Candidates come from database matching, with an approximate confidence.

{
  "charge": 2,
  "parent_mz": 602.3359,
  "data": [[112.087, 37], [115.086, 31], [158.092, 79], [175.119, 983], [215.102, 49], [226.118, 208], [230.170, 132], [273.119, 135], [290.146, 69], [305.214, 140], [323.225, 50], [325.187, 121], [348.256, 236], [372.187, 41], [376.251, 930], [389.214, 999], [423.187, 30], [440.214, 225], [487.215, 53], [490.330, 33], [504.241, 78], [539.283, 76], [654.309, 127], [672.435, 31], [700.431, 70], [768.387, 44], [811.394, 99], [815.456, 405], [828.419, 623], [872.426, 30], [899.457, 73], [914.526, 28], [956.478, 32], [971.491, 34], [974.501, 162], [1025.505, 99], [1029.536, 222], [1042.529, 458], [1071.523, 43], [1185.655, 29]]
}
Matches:
1. [TMTpro]-APQVDVDR (0.99)
Chemical formula: C45[13C]7H87N13[15N]2O17
Mass error: -0.6 ppm
Explained intensity: 80%
Bond coverage: 5 of 7
What each peak is: 175.119 = y1, 290.146 = y2, 389.214 = y3, 504.241 = y4, 828.419 = y7, 376.251 = b1, 700.431 = b4, 815.456 = b5, 914.526 = b6, 158.092 = y1-NH3, 273.119 = y2-NH3, 372.187 = y3-NH3, 487.215 = y4-NH3, 811.394 = y7-NH3, 348.256 = a1, 672.435 = a4, 215.102 = internal VD, 226.118 = internal PQ, 325.187 = internal PQV, 440.214 = internal PQVD, 539.283 = internal PQVDV, 654.309 = internal PQVDVD, 112.087 = R-NH3 immonium, 305.214 = cleaved tag

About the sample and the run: Derived from Mus musculus. Sample details: strain: C57BL/6J; genotype: wild type; mixed in run: ages 6, 15, 24 and 30 months. Enzymatic digestion was performed using trypsin. The instrument in this experiment was Orbitrap Fusion Lumos.